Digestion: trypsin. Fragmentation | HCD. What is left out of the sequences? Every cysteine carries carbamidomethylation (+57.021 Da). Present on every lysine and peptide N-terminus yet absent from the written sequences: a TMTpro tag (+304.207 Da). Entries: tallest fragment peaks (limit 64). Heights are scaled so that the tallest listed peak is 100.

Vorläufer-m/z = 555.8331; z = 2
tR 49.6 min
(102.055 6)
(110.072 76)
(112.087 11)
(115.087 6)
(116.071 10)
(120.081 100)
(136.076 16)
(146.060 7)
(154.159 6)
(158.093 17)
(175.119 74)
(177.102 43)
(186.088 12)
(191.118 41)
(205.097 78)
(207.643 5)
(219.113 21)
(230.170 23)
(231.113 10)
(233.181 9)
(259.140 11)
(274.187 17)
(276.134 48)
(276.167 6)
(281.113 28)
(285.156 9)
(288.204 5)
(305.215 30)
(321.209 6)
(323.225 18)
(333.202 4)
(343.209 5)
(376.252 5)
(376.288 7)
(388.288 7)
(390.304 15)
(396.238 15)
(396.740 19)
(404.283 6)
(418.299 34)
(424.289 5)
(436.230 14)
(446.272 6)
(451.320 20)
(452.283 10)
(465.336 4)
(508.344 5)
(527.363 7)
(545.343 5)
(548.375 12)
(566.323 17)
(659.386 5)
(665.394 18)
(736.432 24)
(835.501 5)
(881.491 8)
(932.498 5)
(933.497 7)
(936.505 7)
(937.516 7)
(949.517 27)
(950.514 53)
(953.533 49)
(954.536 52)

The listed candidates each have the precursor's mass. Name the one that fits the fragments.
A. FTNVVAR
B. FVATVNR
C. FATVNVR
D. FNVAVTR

D. Matched b and y ions by option: 3 for A, 3 for B, 4 for C and 10 for D.

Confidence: very strong, 99%
Ions assigned: y1 +R = 175.119, y2 +T = 276.167, y4 +AV = 446.272, y5 +V = 545.343, y6 +N = 659.386, b1 +F = 452.283, b2 +N = 566.323, b3 +V = 665.394, b4 +A = 736.432, b5 +V = 835.501, y1-NH3 = 158.093, y2-NH3 = 259.140, a1 = 424.289, internal NVA = 285.156, immonium R-NH3 = 112.087, immonium F = 120.081, tag ion = 305.215